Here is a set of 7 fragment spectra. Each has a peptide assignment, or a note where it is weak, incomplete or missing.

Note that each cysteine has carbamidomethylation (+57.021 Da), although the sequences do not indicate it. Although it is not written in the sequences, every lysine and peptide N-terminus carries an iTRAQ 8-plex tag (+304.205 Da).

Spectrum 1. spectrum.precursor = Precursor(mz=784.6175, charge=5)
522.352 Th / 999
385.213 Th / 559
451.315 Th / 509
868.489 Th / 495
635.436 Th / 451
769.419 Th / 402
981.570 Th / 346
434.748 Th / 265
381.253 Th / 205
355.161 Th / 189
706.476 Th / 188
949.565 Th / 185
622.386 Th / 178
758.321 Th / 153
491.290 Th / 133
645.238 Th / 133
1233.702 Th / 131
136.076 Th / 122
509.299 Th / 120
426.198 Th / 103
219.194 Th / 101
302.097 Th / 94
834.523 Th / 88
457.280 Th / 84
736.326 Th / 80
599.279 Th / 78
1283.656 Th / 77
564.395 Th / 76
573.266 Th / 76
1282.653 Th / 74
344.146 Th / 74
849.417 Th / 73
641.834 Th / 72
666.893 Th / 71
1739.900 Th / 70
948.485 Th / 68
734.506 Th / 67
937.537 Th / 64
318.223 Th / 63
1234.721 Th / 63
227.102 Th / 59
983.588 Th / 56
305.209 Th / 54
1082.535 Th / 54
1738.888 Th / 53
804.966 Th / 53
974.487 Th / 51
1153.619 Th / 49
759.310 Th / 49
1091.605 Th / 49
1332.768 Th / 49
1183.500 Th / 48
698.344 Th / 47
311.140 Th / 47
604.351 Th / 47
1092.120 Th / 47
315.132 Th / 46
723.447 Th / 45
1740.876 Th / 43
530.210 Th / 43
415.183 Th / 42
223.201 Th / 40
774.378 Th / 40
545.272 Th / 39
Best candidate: GFLM[+15.9949]VLN[+0.9840]GELDDLPEQAFYLVGNIDQAIAK (0.95)
Peak identities: 136.08 -> Imm-Y, 227.10 -> PE internal, 302.10 -> N[+0.9840]GE internal, 305.21 -> tag ion, 311.14 -> FY internal, 318.22 -> y3²⁺, 344.15 -> LDD internal, 355.16 -> PEQ internal, 415.18 -> LN[+0.9840]GE internal, 426.20 -> PEQA internal, 451.32 -> y1, 491.29 -> b2-H2O, 509.30 -> b2, 522.35 -> y2, 573.27 -> PEQAF internal, 622.39 -> b3, 635.44 -> y3, 666.89 -> y10²⁺, 706.48 -> y4, 723.45 -> y11²⁺, 736.33 -> PEQAFY internal, 769.42 -> b4, 804.97 -> y12²⁺, 834.52 -> y5, 868.49 -> b5, 949.57 -> y6, 981.57 -> b6, 1153.62 -> b8, 1233.70 -> y9, 1282.65 -> b9, 1283.66 -> b9 13C, 1332.77 -> y10, 1738.89 -> b13, 1739.90 -> b13 13C

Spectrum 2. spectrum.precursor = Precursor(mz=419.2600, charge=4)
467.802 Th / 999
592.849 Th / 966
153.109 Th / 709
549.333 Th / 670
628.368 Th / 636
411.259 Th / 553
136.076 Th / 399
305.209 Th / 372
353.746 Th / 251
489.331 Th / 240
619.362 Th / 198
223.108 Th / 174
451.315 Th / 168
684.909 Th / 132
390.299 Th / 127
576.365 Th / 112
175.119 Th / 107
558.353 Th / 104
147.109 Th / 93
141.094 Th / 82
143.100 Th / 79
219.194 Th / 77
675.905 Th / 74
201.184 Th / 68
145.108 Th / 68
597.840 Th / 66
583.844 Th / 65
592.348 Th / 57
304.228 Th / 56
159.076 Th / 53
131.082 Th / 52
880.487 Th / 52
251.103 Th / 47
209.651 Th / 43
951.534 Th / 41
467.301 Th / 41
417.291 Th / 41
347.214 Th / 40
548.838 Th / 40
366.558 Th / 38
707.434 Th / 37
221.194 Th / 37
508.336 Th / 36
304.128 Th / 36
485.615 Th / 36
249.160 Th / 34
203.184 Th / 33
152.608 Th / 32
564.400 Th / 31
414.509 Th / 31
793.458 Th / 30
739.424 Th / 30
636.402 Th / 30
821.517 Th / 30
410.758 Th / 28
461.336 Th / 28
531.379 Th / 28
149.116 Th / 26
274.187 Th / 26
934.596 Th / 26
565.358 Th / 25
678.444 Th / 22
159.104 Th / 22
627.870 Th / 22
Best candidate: LASYLDKVR at M+1 (0.99)
Peak identities: 131.08 -> AS-CO internal, 136.08 -> Imm-Y, 159.08 -> AS internal, 175.12 -> y1, 223.11 -> SY-CO internal, 251.10 -> SY internal, 274.19 -> y2, 353.75 -> y3²⁺, 366.56 -> y6³⁺, 390.30 -> a1, 411.26 -> y4²⁺, 414.51 -> precursor-H2O⁴⁺, 461.34 -> a2, 467.80 -> y5²⁺, 489.33 -> b2, 549.33 -> y6²⁺, 558.35 -> b3-H2O, 576.37 -> b3, 583.84 -> y7-H2O²⁺, 592.85 -> y7²⁺, 619.36 -> y8-H2O²⁺, 628.37 -> y8²⁺, 739.42 -> b4, 821.52 -> y4, 934.60 -> y5

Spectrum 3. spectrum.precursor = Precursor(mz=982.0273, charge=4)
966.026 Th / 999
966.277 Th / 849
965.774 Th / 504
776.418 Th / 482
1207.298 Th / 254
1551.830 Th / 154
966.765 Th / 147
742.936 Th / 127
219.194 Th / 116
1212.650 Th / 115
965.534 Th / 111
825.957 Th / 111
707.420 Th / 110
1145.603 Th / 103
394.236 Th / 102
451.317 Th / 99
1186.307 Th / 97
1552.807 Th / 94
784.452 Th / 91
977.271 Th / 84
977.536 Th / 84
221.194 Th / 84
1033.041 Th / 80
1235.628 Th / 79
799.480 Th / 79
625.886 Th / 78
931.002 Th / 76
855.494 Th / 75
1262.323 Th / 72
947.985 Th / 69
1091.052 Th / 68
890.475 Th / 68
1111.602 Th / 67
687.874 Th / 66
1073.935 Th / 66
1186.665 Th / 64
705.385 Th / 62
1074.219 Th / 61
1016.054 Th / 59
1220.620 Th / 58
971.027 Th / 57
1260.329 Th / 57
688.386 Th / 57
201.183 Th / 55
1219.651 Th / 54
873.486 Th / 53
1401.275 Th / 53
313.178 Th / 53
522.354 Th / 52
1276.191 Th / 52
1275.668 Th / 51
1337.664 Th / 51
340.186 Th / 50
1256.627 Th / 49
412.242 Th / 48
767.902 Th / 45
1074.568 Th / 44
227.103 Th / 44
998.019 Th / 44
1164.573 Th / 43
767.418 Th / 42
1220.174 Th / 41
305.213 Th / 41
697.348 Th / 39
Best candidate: WVDKIYALM[+15.9949]DAVDEYIPTPERDVEK at M+1 (0.99)
Peak identities: 305.21 -> tag ion, 451.32 -> y1, 625.89 -> b5²⁺, 687.87 -> y9²⁺, 705.39 -> b3, 707.42 -> b6²⁺, 742.94 -> b7²⁺, 799.48 -> b8²⁺, 825.96 -> y11²⁺, 890.48 -> y12²⁺, 947.99 -> y13²⁺, 965.77 -> precursor-CH4SO⁴⁺, 966.03 -> b11²⁺, 977.27 -> precursor-H2O⁴⁺, 1033.04 -> y15²⁺, 1220.62 -> y18²⁺, 1275.67 -> b16²⁺, 1337.66 -> y20²⁺

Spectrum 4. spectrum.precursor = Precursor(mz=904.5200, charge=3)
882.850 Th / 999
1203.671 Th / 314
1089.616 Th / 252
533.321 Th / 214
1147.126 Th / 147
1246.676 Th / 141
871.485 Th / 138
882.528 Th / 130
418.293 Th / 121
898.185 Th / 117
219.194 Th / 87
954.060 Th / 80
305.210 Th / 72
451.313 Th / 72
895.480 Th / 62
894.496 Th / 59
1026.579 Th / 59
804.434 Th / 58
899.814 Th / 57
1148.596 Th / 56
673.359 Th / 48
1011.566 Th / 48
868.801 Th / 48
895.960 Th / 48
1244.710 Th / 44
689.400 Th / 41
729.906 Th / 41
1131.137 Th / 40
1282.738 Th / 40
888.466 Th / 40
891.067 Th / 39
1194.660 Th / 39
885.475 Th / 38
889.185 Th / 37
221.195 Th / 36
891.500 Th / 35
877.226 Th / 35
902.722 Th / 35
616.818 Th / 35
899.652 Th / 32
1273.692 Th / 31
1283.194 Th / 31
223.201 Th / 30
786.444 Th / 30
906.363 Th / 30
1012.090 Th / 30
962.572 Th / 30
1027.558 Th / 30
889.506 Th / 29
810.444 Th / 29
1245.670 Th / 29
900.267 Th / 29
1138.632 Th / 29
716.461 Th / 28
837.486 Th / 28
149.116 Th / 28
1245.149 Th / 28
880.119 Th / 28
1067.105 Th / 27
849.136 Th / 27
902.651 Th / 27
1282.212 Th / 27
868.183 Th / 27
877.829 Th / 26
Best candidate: IDGVDSLNNILLIGM[+15.9949]TNRK at M+1 (0.70); else something else (0.30)
Peak identities: 305.21 -> tag ion, 418.29 -> b1, 451.31 -> y1, 533.32 -> b2, 689.40 -> b4, 786.44 -> b5-H2O, 804.43 -> b5, 882.85 -> precursor-CH4SO³⁺, 898.19 -> precursor-H2O³⁺, 954.06 -> y14²⁺, 1011.57 -> y15²⁺, 1026.58 -> y6, 1089.62 -> y17²⁺, 1138.63 -> y18-NH3²⁺, 1147.13 -> y18²⁺

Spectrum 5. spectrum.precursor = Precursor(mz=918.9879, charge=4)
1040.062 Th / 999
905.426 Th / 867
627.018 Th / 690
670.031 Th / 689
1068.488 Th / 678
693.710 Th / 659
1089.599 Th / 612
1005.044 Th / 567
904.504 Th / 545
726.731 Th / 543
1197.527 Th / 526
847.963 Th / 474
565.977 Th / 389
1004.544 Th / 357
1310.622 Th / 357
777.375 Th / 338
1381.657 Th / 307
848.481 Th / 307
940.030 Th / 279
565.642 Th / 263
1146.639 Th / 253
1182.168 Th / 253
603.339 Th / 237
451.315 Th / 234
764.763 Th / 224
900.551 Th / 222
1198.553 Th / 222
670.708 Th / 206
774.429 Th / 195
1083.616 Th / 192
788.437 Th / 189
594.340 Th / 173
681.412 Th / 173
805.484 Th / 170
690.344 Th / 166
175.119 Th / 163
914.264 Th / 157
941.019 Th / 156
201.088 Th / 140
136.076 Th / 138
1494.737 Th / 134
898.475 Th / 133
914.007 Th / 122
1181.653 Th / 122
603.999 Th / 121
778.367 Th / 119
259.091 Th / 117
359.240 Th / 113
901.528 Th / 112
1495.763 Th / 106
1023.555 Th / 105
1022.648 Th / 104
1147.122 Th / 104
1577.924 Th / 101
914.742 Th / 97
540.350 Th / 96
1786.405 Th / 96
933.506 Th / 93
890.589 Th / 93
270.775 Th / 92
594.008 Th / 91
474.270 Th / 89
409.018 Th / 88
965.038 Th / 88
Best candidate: ILGAHIIGPNAGEM[+15.9949]IAEAVIAIEYGASSEDLAR at M+1 (0.98)
Peak identities: 136.08 -> Imm-Y, 175.12 -> y1, 201.09 -> AE internal, 359.24 -> y3, 474.27 -> y4, 540.35 -> b8²⁺, 681.41 -> b11²⁺, 690.34 -> y6, 777.38 -> y7, 847.96 -> b14²⁺, 904.50 -> b15²⁺, 905.43 -> y9, 940.03 -> b16²⁺, 1004.54 -> b17²⁺, 1005.04 -> b17²⁺ 13C, 1022.65 -> b7, 1040.06 -> b18²⁺, 1068.49 -> y10, 1089.60 -> b19²⁺, 1181.65 -> b21²⁺, 1197.53 -> y11, 1310.62 -> y12, 1381.66 -> y13, 1494.74 -> y14

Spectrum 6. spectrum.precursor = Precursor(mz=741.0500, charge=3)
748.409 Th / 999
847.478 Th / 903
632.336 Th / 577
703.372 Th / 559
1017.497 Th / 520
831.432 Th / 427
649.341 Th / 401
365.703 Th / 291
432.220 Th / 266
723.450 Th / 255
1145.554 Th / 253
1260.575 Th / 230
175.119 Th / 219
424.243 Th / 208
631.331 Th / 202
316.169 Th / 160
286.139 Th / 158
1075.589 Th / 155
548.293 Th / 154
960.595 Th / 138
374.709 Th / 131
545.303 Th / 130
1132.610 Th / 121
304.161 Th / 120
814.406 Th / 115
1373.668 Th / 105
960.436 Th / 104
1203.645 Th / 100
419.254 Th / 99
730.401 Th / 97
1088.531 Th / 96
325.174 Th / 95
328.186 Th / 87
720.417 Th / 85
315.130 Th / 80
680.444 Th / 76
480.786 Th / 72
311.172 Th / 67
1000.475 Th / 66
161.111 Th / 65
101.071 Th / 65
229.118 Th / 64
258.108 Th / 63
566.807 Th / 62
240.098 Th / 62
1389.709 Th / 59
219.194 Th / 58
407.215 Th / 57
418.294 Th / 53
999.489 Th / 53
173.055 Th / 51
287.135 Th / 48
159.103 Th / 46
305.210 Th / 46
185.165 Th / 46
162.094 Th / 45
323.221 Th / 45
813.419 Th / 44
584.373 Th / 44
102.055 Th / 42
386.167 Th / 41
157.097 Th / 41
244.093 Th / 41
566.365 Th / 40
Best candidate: NETVVLDGAGEQASIQER at M+1 (0.99)
Peak identities: 101.07 -> Imm-Q, 102.06 -> Imm-E, 173.06 -> DG internal, 175.12 -> y1, 229.12 -> LD internal, 240.10 -> EQ-H2O internal, 244.09 -> DGA internal, 258.11 -> EQ internal, 286.14 -> LDG internal, 287.14 -> y2-NH3, 304.16 -> y2, 305.21 -> tag ion, 315.13 -> GEQ internal, 328.19 -> VLD internal, 386.17 -> AGEQ internal, 407.22 -> y7-H2O²⁺, 419.25 -> b1, 432.22 -> y3, 545.30 -> y4, 548.29 -> b2, 631.33 -> b3-H2O, 632.34 -> y5, 649.34 -> b3, 703.37 -> y6, 720.42 -> a4, 730.40 -> b4-H2O, 748.41 -> b4, 813.42 -> y7-H2O, 814.41 -> y7-NH3, 831.43 -> y7, 847.48 -> b5, 999.49 -> y9-H2O, 1000.48 -> y9-NH3, 1017.50 -> y9, 1075.59 -> b7, 1088.53 -> y10, 1132.61 -> b8, 1145.55 -> y11, 1203.65 -> b9, 1260.58 -> y12, 1373.67 -> y13, 1389.71 -> b11

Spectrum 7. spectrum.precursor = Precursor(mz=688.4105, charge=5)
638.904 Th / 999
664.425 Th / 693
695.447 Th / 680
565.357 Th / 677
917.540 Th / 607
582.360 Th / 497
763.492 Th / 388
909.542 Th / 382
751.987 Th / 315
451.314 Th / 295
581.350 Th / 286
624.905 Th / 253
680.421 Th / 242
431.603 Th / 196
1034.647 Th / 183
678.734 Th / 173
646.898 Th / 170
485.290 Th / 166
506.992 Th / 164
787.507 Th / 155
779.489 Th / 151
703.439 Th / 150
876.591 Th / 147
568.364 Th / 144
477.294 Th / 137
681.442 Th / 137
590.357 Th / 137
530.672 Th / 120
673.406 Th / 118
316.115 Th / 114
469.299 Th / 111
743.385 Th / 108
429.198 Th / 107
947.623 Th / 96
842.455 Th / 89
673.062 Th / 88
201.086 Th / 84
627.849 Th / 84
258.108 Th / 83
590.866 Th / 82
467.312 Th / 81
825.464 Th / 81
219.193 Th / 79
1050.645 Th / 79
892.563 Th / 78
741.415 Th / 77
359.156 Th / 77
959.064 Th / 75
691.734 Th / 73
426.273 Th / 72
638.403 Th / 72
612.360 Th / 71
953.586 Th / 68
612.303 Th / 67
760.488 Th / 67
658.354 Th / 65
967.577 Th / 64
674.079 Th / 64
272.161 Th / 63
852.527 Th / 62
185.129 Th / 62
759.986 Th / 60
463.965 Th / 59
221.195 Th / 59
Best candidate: no confident match

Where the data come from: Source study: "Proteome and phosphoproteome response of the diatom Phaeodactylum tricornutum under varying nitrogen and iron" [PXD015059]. The sample was taken from Phaeodactylum tricornutum. The proteins had been digested by trypsin. The spectra were recorded on LTQ Orbitrap Velos.